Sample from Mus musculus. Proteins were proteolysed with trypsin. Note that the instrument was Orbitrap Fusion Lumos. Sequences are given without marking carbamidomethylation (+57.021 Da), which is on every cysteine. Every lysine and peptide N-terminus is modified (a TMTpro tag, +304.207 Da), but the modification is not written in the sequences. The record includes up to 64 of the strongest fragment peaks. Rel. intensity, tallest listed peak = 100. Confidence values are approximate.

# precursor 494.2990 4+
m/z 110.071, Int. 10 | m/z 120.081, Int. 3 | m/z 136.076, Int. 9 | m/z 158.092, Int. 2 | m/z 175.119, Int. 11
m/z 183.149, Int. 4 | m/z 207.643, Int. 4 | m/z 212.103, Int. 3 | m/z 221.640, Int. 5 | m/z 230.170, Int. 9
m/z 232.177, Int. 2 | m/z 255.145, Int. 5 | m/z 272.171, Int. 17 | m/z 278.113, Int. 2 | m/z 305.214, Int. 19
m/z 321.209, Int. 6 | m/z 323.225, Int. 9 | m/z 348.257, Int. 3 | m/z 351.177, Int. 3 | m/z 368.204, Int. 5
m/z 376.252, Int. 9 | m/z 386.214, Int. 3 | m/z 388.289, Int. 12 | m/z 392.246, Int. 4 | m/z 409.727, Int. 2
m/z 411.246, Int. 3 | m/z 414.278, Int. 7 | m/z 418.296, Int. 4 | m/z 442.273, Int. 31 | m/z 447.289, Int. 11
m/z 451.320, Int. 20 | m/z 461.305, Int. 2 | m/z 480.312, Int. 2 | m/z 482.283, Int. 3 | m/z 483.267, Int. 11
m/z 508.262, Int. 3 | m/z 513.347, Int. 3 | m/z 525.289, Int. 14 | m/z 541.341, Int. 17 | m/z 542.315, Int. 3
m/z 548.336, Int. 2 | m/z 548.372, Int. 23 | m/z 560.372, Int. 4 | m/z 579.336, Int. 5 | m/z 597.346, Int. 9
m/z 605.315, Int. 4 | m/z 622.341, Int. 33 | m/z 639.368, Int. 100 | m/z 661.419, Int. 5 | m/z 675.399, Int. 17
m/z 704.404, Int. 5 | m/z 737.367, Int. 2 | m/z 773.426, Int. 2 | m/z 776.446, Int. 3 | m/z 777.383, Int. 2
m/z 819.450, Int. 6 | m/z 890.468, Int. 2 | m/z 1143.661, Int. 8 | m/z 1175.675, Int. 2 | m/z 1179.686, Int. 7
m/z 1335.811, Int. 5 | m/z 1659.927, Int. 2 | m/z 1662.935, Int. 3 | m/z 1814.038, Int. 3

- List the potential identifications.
  AALDLKDPNRPR (99%)

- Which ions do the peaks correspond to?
  175.119,y1
272.171,y2
542.315,y4
639.368,y5
376.252,b1
447.289,b2
560.372,b3
675.399,b4
1335.811,b7
158.092,y1-NH3
255.145,y2-NH3
411.246,y3-NH3
525.289,y4-NH3
622.341,y5-NH3
737.367,y6-NH3
348.257,a1
212.103,internal PN
368.204,internal PNR
548.336,internal KD
661.419,internal DLK
776.446,internal DLKD
305.214,cleaved tag

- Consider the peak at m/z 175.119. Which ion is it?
  At m/z 175.119: y1, corresponding to the last residue (R), charge 1+.

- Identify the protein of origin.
  RILP-like protein 1 (Rilpl1, Q9JJC6), residues 285 to 296.